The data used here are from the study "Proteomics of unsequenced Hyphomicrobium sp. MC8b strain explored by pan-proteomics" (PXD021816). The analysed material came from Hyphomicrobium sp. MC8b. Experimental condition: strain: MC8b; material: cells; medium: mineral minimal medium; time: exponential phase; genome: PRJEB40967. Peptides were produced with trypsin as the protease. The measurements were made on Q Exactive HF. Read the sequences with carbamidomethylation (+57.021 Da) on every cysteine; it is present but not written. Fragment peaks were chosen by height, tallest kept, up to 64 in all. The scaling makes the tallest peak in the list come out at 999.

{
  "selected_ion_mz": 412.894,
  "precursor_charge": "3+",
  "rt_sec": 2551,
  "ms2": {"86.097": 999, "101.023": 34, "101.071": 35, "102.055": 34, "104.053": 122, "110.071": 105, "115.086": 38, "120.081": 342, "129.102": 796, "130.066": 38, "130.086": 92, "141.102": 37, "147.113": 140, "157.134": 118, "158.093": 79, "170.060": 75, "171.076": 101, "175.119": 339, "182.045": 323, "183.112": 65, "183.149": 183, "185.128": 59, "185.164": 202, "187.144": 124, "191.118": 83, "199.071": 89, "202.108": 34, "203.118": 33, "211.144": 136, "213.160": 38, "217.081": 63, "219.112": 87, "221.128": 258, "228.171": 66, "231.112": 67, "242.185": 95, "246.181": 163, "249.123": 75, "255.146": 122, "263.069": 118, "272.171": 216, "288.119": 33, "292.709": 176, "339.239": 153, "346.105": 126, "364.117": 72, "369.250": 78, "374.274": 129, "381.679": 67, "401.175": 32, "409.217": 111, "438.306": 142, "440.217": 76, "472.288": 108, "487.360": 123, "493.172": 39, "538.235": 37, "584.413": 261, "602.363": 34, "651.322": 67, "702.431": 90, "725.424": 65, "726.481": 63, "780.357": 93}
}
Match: DM(+15.99)TFAAPLKVK, confident, 99%
Theoretical neutral mass: 1235.6584 Da
Share of listed intensity explained: 50%
Cleavages seen: 8 of 10
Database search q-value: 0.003
Order not shown by the fragments: D1-M2
Interpreted peaks: immonium L/I at 86.097, immonium M at 104.053, immonium F at 120.081, y_1-H2O at 129.102, y_1-NH3 at 130.086, y_1 at 147.113, b_2-CH4SO at 199.071, y_2-H2O at 228.171, y_2 at 246.181, b_2 at 263.069, y_5++ at 292.709, int. PLK at 339.239, b_3-H2O at 346.105, b_3 at 364.117, y_3 at 374.274, int. PLKV at 438.306, y_4 at 487.360, b_4-H2O at 493.172, y_5 at 584.413, y_7 at 726.481